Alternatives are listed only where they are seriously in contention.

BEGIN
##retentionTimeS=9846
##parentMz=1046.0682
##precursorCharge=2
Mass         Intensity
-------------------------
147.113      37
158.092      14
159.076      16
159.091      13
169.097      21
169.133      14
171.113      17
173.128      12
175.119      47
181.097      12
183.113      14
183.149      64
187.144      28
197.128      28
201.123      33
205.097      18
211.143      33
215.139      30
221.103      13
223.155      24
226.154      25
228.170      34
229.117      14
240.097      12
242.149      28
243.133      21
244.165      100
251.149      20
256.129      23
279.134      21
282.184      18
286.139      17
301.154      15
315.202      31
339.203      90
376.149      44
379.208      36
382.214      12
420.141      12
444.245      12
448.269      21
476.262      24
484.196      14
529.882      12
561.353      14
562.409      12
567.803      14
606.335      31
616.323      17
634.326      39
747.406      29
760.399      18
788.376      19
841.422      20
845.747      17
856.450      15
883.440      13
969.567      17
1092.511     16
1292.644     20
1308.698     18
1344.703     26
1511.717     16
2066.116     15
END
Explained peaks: 147.113 -> y1 +K | 244.165 -> y2 +P | 315.202 -> y3 +A | 444.245 -> y4 +E | 969.567 -> y9 | 1344.703 -> y12 +PYD | 159.076 -> b2 +SA | 256.129 -> b3 +P | 634.326 -> b6 +LQH | 747.406 -> b7 +L | 226.154 -> y2-H2O | 616.323 -> b6-H2O | 606.335 -> a6 | 286.139 -> int DLG | 339.203 -> int PLQ | 376.149 -> int PYD | 379.208 -> int LQH | 476.262 -> int PLQH
Candidates, best first:
1. SAPLQHLPYDLGLELEAPK (99%)
Modified residues: none
Chemical formula: C96H151N23O29
Monoisotopic mass: 2090.1048 Da
Matched intensity: 40%
Cleavages seen: 9 of 18
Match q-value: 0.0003
Neutral mass: 2090.122 Da

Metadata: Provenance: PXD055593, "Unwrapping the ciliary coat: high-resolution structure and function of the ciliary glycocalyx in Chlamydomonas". The sample comes from Chlamydomonas reinhardtii. Experimental condition: strain: M32; genotype: wild type; material: isolated cilia. Digestion enzyme: trypsin. Spectra were acquired by HCD fragmentation; the instrument was Q Exactive HF.